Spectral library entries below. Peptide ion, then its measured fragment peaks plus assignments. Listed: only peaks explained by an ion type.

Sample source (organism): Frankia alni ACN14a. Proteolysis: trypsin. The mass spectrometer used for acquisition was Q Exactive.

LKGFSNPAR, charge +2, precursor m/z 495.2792
<pre>
84.081 | 12 immonium K-NH3
86.097 | 12 immonium L/I
175.119 | 8 y1
225.160 | 4 b2-NH3
242.186 | 10 b2
326.182 | 6 y3-NH3
343.209 | 6 y3
430.225 | 5 y8-NH3++
438.738 | 35 y8++
457.252 | 2 y4
544.284 | 12 y5
691.351 | 10 y6
731.346 | 3 y7-NH3
748.373 | 100 y7
876.466 | 2 y8
</pre>
How sure: 99%

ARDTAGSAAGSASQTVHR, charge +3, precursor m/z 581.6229
<pre>
131.082 | 12 int SA-CO
159.077 | 14 int SA
175.119 | 37 y1
198.088 | 20 int SQ-H2O
216.099 | 16 int SQ
312.179 | 30 y2
321.153 | 21 b7-H2O++
330.159 | 10 b7++
356.673 | 38 b8-H2O++
364.195 | 18 y6++
365.678 | 23 b8++
392.192 | 11 b9-H2O++
399.715 | 14 y7++
401.198 | 19 b9++
411.248 | 19 y3
429.707 | 8 b10++
443.229 | 13 y8++
464.216 | 13 b11-H2O++
471.742 | 15 y9++
512.295 | 49 y4
575.618 | 13 precursor-H2O+++
640.354 | 32 y5
659.311 | 42 b7
702.356 | 22 a8
710.366 | 13 y6-NH3
727.386 | 100 y6
730.349 | 96 b8
773.390 | 12 a9
798.423 | 46 y7
801.386 | 34 b9
858.407 | 31 b10
885.457 | 28 y8
924.462 | 10 y9-H2O
927.432 | 20 b11-H2O
942.477 | 71 y9
945.436 | 15 b11
988.476 | 11 a12
1013.508 | 22 y10
1016.470 | 11 b12
</pre>
How sure: 99%